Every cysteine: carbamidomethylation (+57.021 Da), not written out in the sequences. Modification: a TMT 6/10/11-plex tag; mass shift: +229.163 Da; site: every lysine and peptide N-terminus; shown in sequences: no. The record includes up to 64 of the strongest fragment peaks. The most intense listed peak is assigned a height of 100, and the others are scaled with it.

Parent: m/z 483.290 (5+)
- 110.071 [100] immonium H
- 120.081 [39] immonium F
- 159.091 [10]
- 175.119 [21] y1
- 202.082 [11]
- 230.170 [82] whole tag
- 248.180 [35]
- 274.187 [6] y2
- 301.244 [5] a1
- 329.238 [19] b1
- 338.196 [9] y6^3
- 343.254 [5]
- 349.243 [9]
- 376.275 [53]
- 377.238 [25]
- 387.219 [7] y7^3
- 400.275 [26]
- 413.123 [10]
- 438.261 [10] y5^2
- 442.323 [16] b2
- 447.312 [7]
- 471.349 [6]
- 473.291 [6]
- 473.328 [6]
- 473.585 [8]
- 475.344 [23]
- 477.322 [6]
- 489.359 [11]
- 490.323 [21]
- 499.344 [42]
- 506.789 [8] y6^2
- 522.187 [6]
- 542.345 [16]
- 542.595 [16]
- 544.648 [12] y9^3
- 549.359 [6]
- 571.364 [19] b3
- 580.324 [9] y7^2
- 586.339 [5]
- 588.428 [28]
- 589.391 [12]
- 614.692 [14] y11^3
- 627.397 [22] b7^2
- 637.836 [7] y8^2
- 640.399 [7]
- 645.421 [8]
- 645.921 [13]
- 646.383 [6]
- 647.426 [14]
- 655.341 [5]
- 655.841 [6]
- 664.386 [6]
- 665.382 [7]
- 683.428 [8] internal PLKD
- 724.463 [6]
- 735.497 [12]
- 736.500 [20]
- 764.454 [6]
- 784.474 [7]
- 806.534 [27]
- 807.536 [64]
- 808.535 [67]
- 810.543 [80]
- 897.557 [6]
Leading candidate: VIEPLKDFHKDEVR
ID confidence: firm, 99%
Elemental formula: C102[13C]12H185N24[15N]3O29
Monoisotopic mass: 2411.4145 Da
Matched intensity: 35%
Backbone bonds with an ion: 10 of 13
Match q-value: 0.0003
Observed mass: 2411.414 Da
Residues the ladder does not order: P4-L5, K10-E12

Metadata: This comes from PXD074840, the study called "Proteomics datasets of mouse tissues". In terms of species, the sample is from Mus musculus. Sample conditions: strain: C57BL/6N; sex: male and female mixed in TMT set. Digestion: trypsin. For these measurements the instrument was Orbitrap Exploris 240 and fragmentation was done by HCD.